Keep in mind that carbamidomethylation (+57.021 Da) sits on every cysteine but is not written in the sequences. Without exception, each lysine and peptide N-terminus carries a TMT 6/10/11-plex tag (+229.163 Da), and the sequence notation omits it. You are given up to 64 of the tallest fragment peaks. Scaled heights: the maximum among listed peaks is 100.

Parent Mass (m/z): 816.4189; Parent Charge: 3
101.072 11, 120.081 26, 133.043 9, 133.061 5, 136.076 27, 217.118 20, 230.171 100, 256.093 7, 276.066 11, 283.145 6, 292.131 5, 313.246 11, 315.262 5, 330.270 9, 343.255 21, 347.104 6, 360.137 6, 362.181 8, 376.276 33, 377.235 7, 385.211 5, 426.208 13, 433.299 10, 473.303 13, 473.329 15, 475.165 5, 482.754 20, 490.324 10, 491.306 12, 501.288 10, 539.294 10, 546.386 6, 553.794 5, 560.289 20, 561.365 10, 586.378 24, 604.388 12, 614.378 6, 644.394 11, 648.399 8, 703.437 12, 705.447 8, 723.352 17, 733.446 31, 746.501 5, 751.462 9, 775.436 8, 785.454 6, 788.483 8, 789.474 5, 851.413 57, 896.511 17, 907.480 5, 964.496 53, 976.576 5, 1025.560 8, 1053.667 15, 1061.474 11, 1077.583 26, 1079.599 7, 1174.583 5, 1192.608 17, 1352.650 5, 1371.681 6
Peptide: unknown
Measured neutral mass: 2446.235 Da

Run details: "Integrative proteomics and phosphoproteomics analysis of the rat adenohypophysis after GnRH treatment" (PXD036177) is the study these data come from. The sample comes from Rattus norvegicus. The sample: material: adenohypophysis; multiplexed conditions: negative control and GnRH (gonadorelin) treated. The protein sample was treated with trypsin for digestion. How were the spectra acquired? On Q Exactive HF, using HCD.